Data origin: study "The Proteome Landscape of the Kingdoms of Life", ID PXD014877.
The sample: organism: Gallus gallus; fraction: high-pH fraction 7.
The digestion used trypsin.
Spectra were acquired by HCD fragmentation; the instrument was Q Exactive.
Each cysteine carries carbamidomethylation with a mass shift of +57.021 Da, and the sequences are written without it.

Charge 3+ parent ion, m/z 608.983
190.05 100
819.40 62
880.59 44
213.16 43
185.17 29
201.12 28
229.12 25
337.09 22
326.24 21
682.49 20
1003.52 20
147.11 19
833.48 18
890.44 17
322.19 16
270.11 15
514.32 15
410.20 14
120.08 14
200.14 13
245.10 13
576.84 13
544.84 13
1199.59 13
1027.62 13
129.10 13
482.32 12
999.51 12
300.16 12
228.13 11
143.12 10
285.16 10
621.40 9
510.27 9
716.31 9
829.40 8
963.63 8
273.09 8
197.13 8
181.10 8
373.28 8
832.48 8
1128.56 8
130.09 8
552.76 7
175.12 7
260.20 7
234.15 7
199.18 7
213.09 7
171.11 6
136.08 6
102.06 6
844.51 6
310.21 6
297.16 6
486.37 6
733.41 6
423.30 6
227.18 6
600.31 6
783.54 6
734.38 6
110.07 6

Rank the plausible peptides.
  VEAVNLAEGIIHDTESK	99%

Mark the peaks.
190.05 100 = unknown
819.40 62 = unknown
880.59 44 = unknown
213.16 43 = unknown
185.17 29 = unknown
201.12 28 = a2
229.12 25 = b2
337.09 22 = unknown
326.24 21 = unknown
682.49 20 = unknown
1003.52 20 = unknown
147.11 19 = y1
833.48 18 = unknown
890.44 17 = unknown
322.19 16 = unknown
270.11 15 = unknown
514.32 15 = unknown
410.20 14 = unknown
120.08 14 = unknown
200.14 13 = unknown
245.10 13 = unknown
576.84 13 = unknown
544.84 13 = unknown
1199.59 13 = y11
1027.62 13 = unknown
129.10 13 = y1-H2O
482.32 12 = unknown
999.51 12 = y9
300.16 12 = b3
228.13 11 = unknown
143.12 10 = unknown
285.16 10 = unknown
621.40 9 = unknown
510.27 9 = unknown
716.31 9 = y6
829.40 8 = y7
963.63 8 = unknown
273.09 8 = unknown
197.13 8 = unknown
181.10 8 = unknown
373.28 8 = unknown
832.48 8 = unknown
1128.56 8 = y10
130.09 8 = y1-NH3
552.76 7 = unknown
175.12 7 = unknown
260.20 7 = unknown
234.15 7 = y2
199.18 7 = unknown
213.09 7 = unknown
171.11 6 = unknown
136.08 6 = unknown
102.06 6 = immonium E
844.51 6 = unknown
310.21 6 = unknown
297.16 6 = unknown
486.37 6 = unknown
733.41 6 = unknown
423.30 6 = unknown
227.18 6 = unknown
600.31 6 = y11²⁺
783.54 6 = unknown
734.38 6 = unknown
110.07 6 = immonium H
Probably co-isolated: VLLAPLGDDFR [z=2] - y1 175.12, b2 213.16, y2 322.19, b3 326.24, y7 819.40, y8 890.44, y9 1003.52